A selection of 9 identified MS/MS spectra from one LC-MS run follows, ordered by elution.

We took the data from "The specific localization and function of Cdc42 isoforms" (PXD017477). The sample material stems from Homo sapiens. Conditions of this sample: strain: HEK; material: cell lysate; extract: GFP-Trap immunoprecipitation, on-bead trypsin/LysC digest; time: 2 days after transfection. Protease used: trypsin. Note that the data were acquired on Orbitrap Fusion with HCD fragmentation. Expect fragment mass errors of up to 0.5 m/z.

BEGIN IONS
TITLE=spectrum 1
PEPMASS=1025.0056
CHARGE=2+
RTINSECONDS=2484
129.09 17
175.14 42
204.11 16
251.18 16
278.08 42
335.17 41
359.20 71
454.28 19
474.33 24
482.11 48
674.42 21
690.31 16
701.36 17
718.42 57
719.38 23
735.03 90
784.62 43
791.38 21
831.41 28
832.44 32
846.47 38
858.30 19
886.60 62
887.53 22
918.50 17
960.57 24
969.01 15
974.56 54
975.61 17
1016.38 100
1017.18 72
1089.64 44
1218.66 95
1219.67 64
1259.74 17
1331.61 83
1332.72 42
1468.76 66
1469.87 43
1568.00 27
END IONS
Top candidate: NYGFVHIEDKTAAEDAIR
Match confidence: 99%
Precursor error: +0.2 ppm
Explained intensity: 85%
Annotation:
175.14	y(1)+
278.08	b(2)+
335.17	b(3)+
359.20	y(3)+
454.28	a(4)+
474.33	y(4)+
482.11	b(4)+
674.42	y(6)+
690.31	a(6)+
701.36	b(6)-NH3+
718.42	b(6)+
719.38	b(6)+ isotope
735.03	y(13)++
784.62	y(14)++
831.41	b(7)+
846.47	y(8)+
858.30	y(15)++
886.60	y(16)++
960.57	b(8)+
974.56	y(9)+
975.61	y(9)+ isotope
1016.38	precursor-H2O++
1089.64	y(10)+
1218.66	y(11)+
1219.67	y(11)+ isotope
1331.61	y(12)+
1332.72	y(12)+ isotope
1468.76	y(13)+
1469.87	y(13)+ isotope
1568.00	y(14)+

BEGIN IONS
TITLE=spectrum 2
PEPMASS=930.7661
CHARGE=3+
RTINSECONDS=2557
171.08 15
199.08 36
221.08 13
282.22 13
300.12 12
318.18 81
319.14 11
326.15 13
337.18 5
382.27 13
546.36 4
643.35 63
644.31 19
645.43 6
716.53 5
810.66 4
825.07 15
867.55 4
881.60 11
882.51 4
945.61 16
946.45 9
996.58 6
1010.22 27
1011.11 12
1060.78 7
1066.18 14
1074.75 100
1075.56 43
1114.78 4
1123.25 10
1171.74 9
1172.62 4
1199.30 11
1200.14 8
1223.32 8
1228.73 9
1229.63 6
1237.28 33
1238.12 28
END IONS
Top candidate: KGPVPAATNGCTGDANGHLQEEPPMPTT
Match confidence: 90%
From protein: Inositol-3-phosphate synthase 1 (ISYNA1, Q9NPH2)
Residues: 531-558
Annotation:
221.08	y(2)+
300.12	y(3)-H2O+
318.18	y(3)+
382.27	b(4)+
546.36	y(5)+
643.35	y(6)+
644.31	y(6)+ isotope
825.07	b(18)++
881.60	b(19)++
945.61	b(20)++
996.58	b(11)+
1010.22	b(21)++
1074.75	b(22)++
1123.25	b(23)++
1171.74	b(24)++
1237.28	b(25)++

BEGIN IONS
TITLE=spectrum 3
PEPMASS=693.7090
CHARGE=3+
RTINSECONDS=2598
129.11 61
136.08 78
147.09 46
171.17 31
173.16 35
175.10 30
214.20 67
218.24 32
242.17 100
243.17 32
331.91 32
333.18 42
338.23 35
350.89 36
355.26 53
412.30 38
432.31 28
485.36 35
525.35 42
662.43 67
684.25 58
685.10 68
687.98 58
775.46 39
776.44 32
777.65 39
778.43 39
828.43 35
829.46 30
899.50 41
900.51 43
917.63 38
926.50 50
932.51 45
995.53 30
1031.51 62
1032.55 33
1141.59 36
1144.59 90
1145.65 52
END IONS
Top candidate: VTVRFPPEASGYLHIGHAK
Match confidence: 99%
Precursor error: -0.5 ppm
Explained intensity: 38%
From protein: Bifunctional glutamate/proline--tRNA ligase (EPRS1, P07814)
Residues: 198-216
Annotation:
129.11	y(1)-H2O+
136.08	imm(Y)
147.09	y(1)+
173.16	a(2)+
218.24	y(2)+
350.89	b(6)++
355.26	y(3)+
412.30	y(4)+
525.35	y(5)+
662.43	y(6)+
687.98	precursor-H2O+++
775.46	y(7)+
926.50	b(8)+
995.53	y(9)+
1141.59	b(11)+

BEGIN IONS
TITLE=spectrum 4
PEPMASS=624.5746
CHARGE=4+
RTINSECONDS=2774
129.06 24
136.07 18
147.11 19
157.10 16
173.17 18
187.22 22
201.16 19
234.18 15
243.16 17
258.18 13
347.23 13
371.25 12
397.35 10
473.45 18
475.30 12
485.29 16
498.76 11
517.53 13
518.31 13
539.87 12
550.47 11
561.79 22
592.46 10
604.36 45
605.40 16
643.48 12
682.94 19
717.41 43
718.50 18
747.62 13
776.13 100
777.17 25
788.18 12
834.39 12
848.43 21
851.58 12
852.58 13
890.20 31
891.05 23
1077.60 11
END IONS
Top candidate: TRLEEKVEHLEEGPMIEQLSK
Match confidence: 99%
Precursor error: -1.8 ppm
Explained intensity: 58%
From protein: Large ribosomal subunit protein mL42 (MRPL42, Q9Y6G3)
Residues: 94-114
Annotation:
129.06	y(1)-H2O+
147.11	y(1)+
234.18	y(2)+
258.18	b(2)+
347.23	y(3)+
371.25	b(3)+
473.45	y(8)++
475.30	y(4)+
561.79	b(9)++
604.36	y(5)+
605.40	y(5)+ isotope
682.94	b(11)++
717.41	y(6)+
718.50	y(6)+ isotope
747.62	b(12)++
776.13	b(13)++
848.43	y(7)+
890.20	b(15)++

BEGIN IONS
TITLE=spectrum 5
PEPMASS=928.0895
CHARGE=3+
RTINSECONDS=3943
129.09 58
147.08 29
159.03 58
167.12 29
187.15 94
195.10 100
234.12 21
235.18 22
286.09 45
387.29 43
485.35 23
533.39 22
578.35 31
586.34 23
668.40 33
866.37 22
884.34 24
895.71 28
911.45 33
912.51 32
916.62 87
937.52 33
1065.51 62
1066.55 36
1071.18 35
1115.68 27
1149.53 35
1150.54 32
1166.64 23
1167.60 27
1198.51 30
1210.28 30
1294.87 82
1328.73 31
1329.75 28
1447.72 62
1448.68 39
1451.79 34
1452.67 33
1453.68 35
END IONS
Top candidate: GHGDSVDQLCWHPSNPDLFVTASGDK
Match confidence: 90%
From protein: THO complex subunit 3 (THOC3, Q96J01)
Residues: 97-122
Annotation:
129.09	y(1)-H2O+
147.08	y(1)+
159.03	imm(W)
167.12	a(2)+
195.10	b(2)+
234.12	b(3)-H2O+
578.35	y(6)+
668.40	b(12)++ or b(7)+
866.37	b(16)++
937.52	y(9)+
1115.68	y(20)++
1149.53	y(11)+
1150.54	y(11)+ isotope
1198.51	b(11)+
1294.87	y(24)++
1447.72	y(14)+
1448.68	y(14)+ isotope

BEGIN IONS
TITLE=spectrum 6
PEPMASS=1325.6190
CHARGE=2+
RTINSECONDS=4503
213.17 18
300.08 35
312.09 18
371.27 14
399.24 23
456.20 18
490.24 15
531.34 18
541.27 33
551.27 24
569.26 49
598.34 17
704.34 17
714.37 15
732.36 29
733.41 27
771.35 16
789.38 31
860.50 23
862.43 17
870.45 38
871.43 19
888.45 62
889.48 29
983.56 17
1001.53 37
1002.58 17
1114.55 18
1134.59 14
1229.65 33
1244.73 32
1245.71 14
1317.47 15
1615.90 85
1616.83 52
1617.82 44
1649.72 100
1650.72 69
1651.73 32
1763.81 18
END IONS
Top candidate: SPDVGLYGVIPECGETYHSDLAEAK
Match confidence: 90%
From protein: Ras GTPase-activating-like protein IQGAP1 (IQGAP1, P46940)
Residues: 648-672
Annotation:
300.08	b(3)+
371.27	a(4)+
399.24	b(4)+
456.20	b(5)+
531.34	y(5)+
541.27	a(6)+
551.27	b(6)-H2O+
569.26	b(6)+
704.34	a(7)+
714.37	b(7)-H2O+
732.36	b(7)+
733.41	y(7)+
771.35	b(8)-H2O+
789.38	b(8)+
860.50	a(9)+
870.45	y(8)+
871.43	y(8)+ isotope
888.45	b(9)+
889.48	b(9)+ isotope
983.56	b(10)-H2O+
1001.53	b(10)+
1002.58	b(10)+ isotope
1134.59	y(10)+
1317.47	precursor-NH3++
1649.72	y(15)+
1650.72	y(15)+ isotope
1763.81	b(17)-NH3+

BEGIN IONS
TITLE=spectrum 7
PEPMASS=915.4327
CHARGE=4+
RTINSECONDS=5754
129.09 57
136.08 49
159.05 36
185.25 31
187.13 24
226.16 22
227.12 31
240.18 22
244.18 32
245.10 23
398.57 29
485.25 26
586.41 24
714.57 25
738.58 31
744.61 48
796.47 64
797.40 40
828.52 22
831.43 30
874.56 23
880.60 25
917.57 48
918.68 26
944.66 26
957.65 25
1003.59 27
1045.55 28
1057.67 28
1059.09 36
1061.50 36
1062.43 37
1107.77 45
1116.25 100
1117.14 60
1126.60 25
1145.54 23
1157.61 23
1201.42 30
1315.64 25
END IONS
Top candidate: MGGEDDELKGLLGLPEEETELDNLTEFNTAHNK
Match confidence: 90%
Precursor error: +0.7 ppm
Explained intensity: 27%
From protein: Nuclear inhibitor of protein phosphatase 1 (PPP1R8, Q12972)
Residues: 143-175
Annotation:
129.09	y(1)-H2O+
744.61	y(19)+++
831.43	y(7)+
1061.50	y(9)+
1116.25	y(19)++
1145.54	b(11)+
1157.61	y(10)-NH3+ or y(31)+++
1201.42	y(21)++
1315.64	b(13)+

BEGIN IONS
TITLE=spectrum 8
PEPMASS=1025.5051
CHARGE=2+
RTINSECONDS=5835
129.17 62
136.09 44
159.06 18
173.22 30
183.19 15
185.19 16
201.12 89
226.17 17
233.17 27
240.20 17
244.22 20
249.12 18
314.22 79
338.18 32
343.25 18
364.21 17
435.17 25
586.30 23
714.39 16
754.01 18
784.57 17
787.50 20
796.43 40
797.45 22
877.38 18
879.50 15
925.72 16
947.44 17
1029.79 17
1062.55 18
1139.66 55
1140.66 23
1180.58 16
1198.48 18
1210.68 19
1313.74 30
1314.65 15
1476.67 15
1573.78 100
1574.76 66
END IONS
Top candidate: TVLYPYCAPYALELDYR
Match confidence: 90%
From protein: 2',5'-phosphodiesterase 12 (PDE12, Q6L8Q7)
Residues: 315-331
Annotation:
136.09	imm(Y)
173.22	a(2)+
183.19	b(2)-H2O+
201.12	b(2)+
314.22	b(3)+
338.18	y(2)+
435.17	y(3)-H2O+
787.50	y(13)++
879.50	y(7)+
925.72	y(15)++
1139.66	y(9)+
1140.66	y(9)+ isotope
1210.68	y(10)+
1313.74	y(11)+
1314.65	y(11)+ isotope
1476.67	y(12)+
1573.78	y(13)+
1574.76	y(13)+ isotope

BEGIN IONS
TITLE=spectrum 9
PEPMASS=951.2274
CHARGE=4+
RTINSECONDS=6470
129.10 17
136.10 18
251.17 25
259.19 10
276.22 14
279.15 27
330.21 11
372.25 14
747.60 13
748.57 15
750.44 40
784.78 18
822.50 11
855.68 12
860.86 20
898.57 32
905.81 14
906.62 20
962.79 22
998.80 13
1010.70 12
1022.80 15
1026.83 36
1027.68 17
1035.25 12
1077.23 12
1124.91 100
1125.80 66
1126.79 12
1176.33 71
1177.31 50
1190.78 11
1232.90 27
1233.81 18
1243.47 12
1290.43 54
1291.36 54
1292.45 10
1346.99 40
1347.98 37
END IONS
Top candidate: MFMSELSGNIIDICPVGALTSKPYAFTARPWETR
Match confidence: 90%
From protein: NADH-ubiquinone oxidoreductase 75 kDa subunit, mitochondrial (NDUFS1, P28331)
Residues: 213-246
Annotation:
136.10	imm(Y)
251.17	a(2)+
259.19	y(2)-NH3+
276.22	y(2)+
279.15	b(2)+
750.44	y(20)+++
784.78	y(21)+++
822.50	y(22)+++
855.68	y(14)++
860.86	y(23)+++
898.57	y(24)+++ or y(7)-NH3+
962.79	y(16)++
1026.83	y(18)++
1124.91	y(20)++
1176.33	y(21)++
1232.90	y(22)++
1290.43	y(23)++
1346.99	y(24)++